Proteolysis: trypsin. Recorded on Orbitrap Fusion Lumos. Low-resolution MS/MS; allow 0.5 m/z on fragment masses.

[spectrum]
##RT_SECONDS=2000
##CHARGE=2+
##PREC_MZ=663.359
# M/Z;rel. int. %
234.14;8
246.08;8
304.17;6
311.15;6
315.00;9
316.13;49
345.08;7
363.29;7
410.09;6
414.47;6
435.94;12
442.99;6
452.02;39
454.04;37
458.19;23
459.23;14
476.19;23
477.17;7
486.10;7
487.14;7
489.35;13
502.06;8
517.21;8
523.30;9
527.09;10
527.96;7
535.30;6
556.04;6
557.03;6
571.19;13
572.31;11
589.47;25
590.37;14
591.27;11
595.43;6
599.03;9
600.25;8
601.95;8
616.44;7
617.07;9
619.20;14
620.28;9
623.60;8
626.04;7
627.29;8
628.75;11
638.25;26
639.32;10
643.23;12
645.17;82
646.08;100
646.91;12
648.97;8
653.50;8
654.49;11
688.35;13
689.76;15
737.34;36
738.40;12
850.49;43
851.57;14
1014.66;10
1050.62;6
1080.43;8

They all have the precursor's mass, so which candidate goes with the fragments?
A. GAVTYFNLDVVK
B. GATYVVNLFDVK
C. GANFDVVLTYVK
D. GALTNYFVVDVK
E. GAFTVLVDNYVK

E

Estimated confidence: secure
Fragment assignments:
246.08  y2 +VK
523.30  y4 +NY
638.25  y5 +D
737.34  y6 +V
850.49  y7 +L
1050.62  y9 +TV
476.19  b5
688.35  b7 +LV
1080.43  b10 +DNY
458.19  b5-H2O
571.19  b6-H2O
654.49  precursor-H2O++
477.17  b5 13C
639.32  y5 13C
738.40  y6 13C
851.57  y7 13C